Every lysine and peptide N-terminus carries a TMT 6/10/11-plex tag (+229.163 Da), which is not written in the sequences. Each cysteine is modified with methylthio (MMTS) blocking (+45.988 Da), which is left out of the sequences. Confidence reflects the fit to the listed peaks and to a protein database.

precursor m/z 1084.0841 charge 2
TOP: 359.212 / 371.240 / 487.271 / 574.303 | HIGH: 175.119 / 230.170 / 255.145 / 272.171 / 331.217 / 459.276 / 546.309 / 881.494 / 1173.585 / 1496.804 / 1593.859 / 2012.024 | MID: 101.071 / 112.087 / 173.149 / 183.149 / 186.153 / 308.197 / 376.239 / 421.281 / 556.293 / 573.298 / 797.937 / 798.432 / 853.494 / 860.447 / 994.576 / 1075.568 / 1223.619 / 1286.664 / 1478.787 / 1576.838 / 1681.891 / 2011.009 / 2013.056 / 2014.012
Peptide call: EQSPPLIGQQSTVSDVPR [0.99]
Modified residues: only the fixed ones | Precursor mass error: +2.4 ppm | Explained intensity: 87% | Cleavages seen: 12 of 17 | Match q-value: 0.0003 | Measured neutral mass: 2166.154 Da | Residues whose order the peaks leave open: P5-L6, G8-Q10, S11-V13
Interpreted peaks: 175.119 [y1]; 272.171 [y2]; 371.240 [y3]; 573.298 [y5]; 860.447 [y8]; 1173.585 [y11]; 1286.664 [y12]; 1496.804 [y14]; 1593.859 [y15]; 359.212 [b1]; 487.271 [b2]; 574.303 [b3]; 881.494 [b6]; 994.576 [b7]; 1681.891 [b14]; 255.145 [y2-NH3]; 556.293 [b3-H2O]; 1576.838 [b13-H2O]; 331.217 [a1]; 459.276 [a2]; 546.309 [a3]; 853.494 [a6]; 1075.568 [prec-NH3^2]; 308.197 [int. PPL]; 421.281 [int. PPLI]; 101.071 [Q immonium]; 112.087 [R-NH3 immonium]; 230.170 [cleaved tag]

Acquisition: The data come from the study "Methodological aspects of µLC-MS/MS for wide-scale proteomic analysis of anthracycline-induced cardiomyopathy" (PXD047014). Species: Oryctolagus cuniculus. Enzyme: trypsin. MS instrument: Q Exactive | fragmentation: HCD.